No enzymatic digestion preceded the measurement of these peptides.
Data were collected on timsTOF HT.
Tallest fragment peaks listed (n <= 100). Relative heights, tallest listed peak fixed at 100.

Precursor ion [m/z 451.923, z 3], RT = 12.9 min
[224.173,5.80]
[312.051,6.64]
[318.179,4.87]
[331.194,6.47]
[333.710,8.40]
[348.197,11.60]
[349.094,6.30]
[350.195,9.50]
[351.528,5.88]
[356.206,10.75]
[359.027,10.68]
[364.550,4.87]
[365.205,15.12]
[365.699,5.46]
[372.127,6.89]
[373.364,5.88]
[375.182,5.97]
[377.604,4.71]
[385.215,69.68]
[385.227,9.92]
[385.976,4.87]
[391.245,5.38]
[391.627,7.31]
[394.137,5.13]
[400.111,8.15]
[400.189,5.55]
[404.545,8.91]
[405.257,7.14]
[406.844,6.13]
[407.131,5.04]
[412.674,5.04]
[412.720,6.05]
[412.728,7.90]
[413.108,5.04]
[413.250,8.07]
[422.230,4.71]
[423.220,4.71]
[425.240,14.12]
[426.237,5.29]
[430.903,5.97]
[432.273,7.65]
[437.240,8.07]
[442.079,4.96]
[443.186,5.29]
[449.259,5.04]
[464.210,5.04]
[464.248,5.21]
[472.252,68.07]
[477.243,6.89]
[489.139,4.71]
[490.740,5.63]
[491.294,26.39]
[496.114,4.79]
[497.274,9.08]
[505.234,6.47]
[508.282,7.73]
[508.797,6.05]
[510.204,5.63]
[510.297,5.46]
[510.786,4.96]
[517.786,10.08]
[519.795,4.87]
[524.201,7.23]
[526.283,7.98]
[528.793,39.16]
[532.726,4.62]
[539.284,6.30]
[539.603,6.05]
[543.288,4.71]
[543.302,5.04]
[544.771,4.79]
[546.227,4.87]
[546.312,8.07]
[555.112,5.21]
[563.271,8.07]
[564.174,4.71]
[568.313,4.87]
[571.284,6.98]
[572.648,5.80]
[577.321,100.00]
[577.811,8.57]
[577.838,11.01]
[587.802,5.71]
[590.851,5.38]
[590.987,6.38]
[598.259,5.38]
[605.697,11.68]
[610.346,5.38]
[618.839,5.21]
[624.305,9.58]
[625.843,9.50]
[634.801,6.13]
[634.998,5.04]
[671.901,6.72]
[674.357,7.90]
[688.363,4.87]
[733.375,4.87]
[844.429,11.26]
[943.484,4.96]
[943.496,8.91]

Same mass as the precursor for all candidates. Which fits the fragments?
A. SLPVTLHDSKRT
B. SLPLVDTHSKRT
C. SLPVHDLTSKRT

Candidate B, SLPLVDTHSKRT. A count of matched b and y ions gives 3 for A, 7 for B and 3 for C.

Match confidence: 99%
Peaks accounted for:
365.21 y6++
385.22 y10+++
425.24 internal-PLVD
472.25 y8++
491.29 y4
528.79 y9++
568.31 y10-H2O++
577.32 y10++
610.35 y5-H2O
844.43 y7
943.50 y8